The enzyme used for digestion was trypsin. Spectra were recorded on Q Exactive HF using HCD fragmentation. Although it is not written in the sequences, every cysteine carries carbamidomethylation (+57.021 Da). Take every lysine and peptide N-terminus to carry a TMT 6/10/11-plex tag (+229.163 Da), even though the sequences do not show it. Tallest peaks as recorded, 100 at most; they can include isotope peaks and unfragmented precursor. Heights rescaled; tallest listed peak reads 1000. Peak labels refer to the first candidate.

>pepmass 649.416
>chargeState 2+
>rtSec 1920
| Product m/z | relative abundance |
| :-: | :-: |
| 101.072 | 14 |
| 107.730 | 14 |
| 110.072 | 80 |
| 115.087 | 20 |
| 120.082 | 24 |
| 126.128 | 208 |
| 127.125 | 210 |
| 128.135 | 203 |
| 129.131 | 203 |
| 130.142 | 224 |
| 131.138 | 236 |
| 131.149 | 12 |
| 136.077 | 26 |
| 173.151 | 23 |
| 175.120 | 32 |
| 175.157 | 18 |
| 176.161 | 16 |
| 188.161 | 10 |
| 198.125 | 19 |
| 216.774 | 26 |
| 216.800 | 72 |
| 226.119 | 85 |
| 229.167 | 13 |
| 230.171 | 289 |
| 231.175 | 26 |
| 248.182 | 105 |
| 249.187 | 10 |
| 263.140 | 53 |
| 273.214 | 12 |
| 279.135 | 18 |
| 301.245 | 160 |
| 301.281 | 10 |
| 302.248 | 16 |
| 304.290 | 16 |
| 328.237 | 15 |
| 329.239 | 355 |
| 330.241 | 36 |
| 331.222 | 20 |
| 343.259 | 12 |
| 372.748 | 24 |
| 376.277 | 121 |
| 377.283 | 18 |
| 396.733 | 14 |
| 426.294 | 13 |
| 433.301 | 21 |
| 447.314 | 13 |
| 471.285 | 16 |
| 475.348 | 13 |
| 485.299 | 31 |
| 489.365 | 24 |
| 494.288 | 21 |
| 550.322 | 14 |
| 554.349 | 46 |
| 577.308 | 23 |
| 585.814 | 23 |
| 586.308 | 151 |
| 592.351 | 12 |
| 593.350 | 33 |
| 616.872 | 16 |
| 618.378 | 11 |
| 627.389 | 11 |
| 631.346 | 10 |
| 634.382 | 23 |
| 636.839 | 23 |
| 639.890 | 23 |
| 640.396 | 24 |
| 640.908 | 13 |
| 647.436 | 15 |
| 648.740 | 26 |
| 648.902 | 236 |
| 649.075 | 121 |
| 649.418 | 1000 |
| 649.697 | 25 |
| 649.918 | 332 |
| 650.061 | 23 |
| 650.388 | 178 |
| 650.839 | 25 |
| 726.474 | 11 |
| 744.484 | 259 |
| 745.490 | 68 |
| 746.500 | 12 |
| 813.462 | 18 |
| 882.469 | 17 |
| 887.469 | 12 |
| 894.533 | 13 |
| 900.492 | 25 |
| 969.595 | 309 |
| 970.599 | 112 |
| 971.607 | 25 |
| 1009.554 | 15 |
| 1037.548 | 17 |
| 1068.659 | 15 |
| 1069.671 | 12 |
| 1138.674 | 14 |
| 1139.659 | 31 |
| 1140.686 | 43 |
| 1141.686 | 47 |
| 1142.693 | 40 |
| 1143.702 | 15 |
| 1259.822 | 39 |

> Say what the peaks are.
y(1) 376.277
y(2) 489.365
y(4) 647.436
y(5) 744.484
y(5)(2+) 372.748
y(7) 969.595
y(7)(2+) 485.299
b(1) 329.239
b(2) 426.294
b(3) 554.349
y(5)-H2O 726.474
b(4)-NH3 634.382
a(1) 301.245
parent-NH3(2+) 640.908
parent(2+) 649.418
int PQ-CO 198.125
int PQ 226.119
imm(Q) 101.072
whole tag 230.171
reporter ion 126.128
reporter ion 127.125
reporter ion 128.135
reporter ion 129.131
reporter ion 130.142
reporter ion 131.138
reporter ion 131.149
whole tag M+1 231.175
a(1) M+1 302.248
b(1) M+1 330.241
y(1) M+1 377.283
parent(2+) M+1 649.918
y(5) M+1 745.490
y(5) M+2 746.500
y(7) M+1 970.599
y(7) M+2 971.607

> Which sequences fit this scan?
VPQPGTLK (prob. 99%)

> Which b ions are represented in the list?
b1, b2 and b3.